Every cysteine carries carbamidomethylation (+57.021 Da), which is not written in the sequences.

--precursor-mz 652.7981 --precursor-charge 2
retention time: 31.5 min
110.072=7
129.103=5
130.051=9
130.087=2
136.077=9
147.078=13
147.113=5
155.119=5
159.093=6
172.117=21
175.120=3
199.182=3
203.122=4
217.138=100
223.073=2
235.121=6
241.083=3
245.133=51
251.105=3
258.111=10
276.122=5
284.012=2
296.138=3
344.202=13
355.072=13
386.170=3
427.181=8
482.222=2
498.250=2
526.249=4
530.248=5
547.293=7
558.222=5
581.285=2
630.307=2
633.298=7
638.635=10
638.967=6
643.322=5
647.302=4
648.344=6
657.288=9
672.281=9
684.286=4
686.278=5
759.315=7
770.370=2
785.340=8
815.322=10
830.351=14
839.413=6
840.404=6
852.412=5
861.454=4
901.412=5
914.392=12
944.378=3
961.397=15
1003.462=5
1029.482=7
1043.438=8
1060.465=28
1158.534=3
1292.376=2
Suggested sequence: MIVMASHMQEQ
Match confidence: 0.99
Modified residues: none; Formula: C53H89N15O17S3; Calculated mass: 1303.5723 Da; Share of listed intensity explained: 58%; Protein match: T-complex protein 1 subunit theta (CCT8, P50990); Protein positions: 85-95; Species: Homo sapiens; Residues whose order the peaks leave open: M1-I2
Peak identities: 147.078 is y1, 276.122 is y2, 672.281 is y5, 759.315 is y6, 830.351 is y7, 961.397 is y8, 1060.465 is y9, 245.133 is b2, 344.202 is b3, 770.370 is b7, 901.412 is b8, 1029.482 is b9, 1158.534 is b10, 130.051 is y1-NH3, 258.111 is y2-H2O, 386.170 is y3-H2O, 944.378 is y8-NH3, 1043.438 is y9-NH3, 217.138 is a2, 296.138 is ASH internal, 427.181 is MASH internal, 110.072 is immonium H

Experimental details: organism=Homo sapiens. Dissociation method: HCD.